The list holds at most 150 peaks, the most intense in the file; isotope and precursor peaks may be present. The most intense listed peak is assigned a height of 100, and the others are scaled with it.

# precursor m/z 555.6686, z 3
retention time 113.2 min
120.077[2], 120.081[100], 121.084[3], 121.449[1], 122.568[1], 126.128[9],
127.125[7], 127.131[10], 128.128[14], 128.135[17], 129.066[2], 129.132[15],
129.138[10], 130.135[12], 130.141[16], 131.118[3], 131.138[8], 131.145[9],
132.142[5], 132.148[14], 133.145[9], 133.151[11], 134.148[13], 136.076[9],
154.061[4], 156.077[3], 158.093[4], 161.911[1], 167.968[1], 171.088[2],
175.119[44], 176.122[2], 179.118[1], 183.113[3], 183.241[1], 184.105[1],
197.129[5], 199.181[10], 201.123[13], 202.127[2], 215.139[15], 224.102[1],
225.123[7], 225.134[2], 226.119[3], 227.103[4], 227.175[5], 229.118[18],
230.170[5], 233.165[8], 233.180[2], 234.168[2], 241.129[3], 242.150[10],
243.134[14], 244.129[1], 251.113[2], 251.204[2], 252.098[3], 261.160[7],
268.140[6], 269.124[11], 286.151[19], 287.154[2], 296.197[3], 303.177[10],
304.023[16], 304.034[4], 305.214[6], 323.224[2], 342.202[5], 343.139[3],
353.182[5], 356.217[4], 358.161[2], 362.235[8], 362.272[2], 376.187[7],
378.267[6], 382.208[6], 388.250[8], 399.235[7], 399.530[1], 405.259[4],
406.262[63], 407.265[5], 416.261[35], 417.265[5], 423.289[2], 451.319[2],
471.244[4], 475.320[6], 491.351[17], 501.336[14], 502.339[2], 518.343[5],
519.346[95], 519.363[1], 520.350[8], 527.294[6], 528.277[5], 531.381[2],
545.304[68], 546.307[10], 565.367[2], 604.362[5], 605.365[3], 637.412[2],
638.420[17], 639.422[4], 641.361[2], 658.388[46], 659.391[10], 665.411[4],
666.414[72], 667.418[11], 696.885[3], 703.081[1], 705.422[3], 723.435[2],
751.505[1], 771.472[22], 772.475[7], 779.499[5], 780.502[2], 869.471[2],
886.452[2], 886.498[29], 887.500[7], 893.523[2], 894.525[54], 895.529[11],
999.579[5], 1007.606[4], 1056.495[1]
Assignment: (tmtpro)-TIFLDLIELQR (firm, 99%)
Modified residues: a TMTpro tag on the N-terminus | Monoisotopic mass: 1663.9833 Da | Mass error: +0.4 ppm | Share of listed intensity explained: 85% | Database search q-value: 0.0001 | Protein's organism: Rattus norvegicus | Order not shown by the fragments: none
Fragment ions:
120.081: Imm-F
519.346: b2+
666.414: b3+
545.304: y4+
406.262: b1+
894.525: b5+
658.388: y5+
175.119: y1+
416.261: y3+
886.498: y7+
771.472: y6+
286.151: y2-NH3+
229.118: internal-LD
491.351: a2+
128.135: tag reporter
638.420: a3+
130.141: tag reporter
129.132: tag reporter
215.139: internal-IE-CO
132.148: tag reporter
501.336: b2-H2O+
128.128: tag reporter
243.134: internal-IE
201.123: internal-LD-CO
134.148: tag reporter
130.135: tag reporter
133.151: tag reporter
895.529: b5+ isotope
667.418: b3+ isotope
546.307: y4+ isotope
129.138: tag reporter
659.391: y5+ isotope
199.181: internal-LI-CO
242.150: internal-LQ
127.131: tag reporter
303.177: y2+
126.128: tag reporter
131.145: tag reporter
133.145: tag reporter
520.350: b2+ isotope
233.165: internal-IF-CO
131.138: tag reporter
399.235: y3-NH3+
887.500: y7+ isotope
772.475: y6+ isotope
261.160: internal-IF
225.123: internal-IE-H2O
127.125: tag reporter
376.187: internal-FLD
527.294: y4-H2O+
378.267: a1+
305.214: whole tag
779.499: b4+
132.142: tag reporter
407.265: b1+ isotope
999.579: y8+
528.277: y4-NH3+
417.265: y3+ isotope
342.202: internal-LDL
227.175: internal-LI
356.217: internal-LIE
158.093: y1-NH3+
471.244: internal-DLIE
639.422: a3+ isotope
1007.606: b6+
121.084: Imm-F isotope
869.471: y7-NH3+
641.361: y5-NH3+
202.127: internal-LD-CO isotope
502.339: b2-H2O+ isotope
176.122: y1+ isotope
780.502: b4+ isotope
287.154: y2-NH3+ isotope
234.168: internal-IF-CO isotope
751.505: a4+

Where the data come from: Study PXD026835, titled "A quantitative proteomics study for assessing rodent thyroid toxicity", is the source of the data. The sample comes from Rattus norvegicus. Tissue lysed in RIPA buffer with inhibitors; SP3 digestion with trypsin; TMTpro 16-plex labelling; two fractions; nano-LC (UltiMate 3000, NanoMate ESI) on Q Exactive HF, top-15 data-dependent acquisition. Experimental condition: strain: Wistar (RjHan:WI), male; material: liver; fraction: 2. Protein digestion was performed with trypsin. Spectra were recorded on Q Exactive HF using HCD fragmentation.